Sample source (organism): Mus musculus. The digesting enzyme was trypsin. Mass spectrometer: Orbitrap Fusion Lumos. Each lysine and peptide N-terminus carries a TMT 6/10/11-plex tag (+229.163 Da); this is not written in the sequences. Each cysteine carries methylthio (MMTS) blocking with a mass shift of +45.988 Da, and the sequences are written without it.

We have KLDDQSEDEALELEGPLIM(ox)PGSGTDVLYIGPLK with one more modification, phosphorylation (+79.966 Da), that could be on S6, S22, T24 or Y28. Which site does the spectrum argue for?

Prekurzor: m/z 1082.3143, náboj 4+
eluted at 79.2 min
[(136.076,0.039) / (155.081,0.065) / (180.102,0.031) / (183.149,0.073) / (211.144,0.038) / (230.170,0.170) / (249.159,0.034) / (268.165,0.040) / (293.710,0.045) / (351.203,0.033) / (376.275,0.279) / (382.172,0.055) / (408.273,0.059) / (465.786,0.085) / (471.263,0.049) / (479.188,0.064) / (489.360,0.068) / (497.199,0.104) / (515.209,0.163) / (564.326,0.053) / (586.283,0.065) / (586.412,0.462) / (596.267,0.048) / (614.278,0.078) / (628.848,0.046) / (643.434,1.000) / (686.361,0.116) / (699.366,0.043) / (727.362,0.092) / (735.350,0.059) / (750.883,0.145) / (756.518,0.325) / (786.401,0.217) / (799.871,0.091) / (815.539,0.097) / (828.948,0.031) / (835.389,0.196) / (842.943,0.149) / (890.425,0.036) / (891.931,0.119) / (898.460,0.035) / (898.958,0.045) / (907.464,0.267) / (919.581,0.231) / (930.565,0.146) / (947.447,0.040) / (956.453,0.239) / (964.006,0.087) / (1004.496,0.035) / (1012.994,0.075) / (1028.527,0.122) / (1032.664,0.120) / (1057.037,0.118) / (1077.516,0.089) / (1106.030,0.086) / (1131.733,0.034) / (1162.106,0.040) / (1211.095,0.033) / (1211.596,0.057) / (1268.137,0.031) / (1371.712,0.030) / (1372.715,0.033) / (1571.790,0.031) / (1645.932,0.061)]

The modification resides on S6; written in full, KLDDQS(ph)EDEALELEGPLIM(ox)PGSGTDVLYIGPLK. The ions b10²⁺ at 835.389, b11²⁺ at 891.931 and b12²⁺ at 956.453 fit S6 and not S22. The observation of b10²⁺ at 835.389, b11²⁺ at 891.931 and b12²⁺ at 956.453 is consistent with S6 and inconsistent with T24. Ion(s) b10²⁺ at 835.389, y6 at 919.581 and b12²⁺ at 956.453: match for S6, no match for Y28.

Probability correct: 0.99
Labelled peaks: Imm-Y = 136.076, internal-GP = 155.081, internal-PL-CO = 183.149, internal-PL = 211.144, tag ion = 230.170, internal-GPL = 268.165, y3²⁺ = 293.710, y1 = 376.275, b3²⁺ = 408.273, b4²⁺ = 465.786, internal-PLIM(ox) = 471.263, y2 = 489.360, internal-PGSGTD = 515.209, b6-H3PO4²⁺ = 564.326, y3 = 586.412, b7-H3PO4²⁺ = 628.848, y4 = 643.434, b8-H3PO4²⁺ = 686.361, b8²⁺ = 735.350, b9-H3PO4²⁺ = 750.883, y5 = 756.518, b10-H3PO4²⁺ = 786.401, b9²⁺ = 799.871, b3 = 815.539, b10²⁺ = 835.389, b11-H3PO4²⁺ = 842.943, b11²⁺ = 891.931, b12-H3PO4²⁺ = 907.464, y6 = 919.581, b4 = 930.565, b12-H2O²⁺ = 947.447, b12²⁺ = 956.453, b13-H3PO4²⁺ = 964.006, b13²⁺ = 1012.994, b14-H3PO4²⁺ = 1028.527, y7 = 1032.664, b15-H3PO4²⁺ = 1057.037, b14²⁺ = 1077.516, b15²⁺ = 1106.030, y8 = 1131.733, b17-H3PO4²⁺ = 1162.106, b17²⁺ = 1211.095, b17²⁺ 13C = 1211.596, b8-H3PO4 = 1371.712, b8-H3PO4 13C = 1372.715, b10-H3PO4 = 1571.790, y14 = 1645.932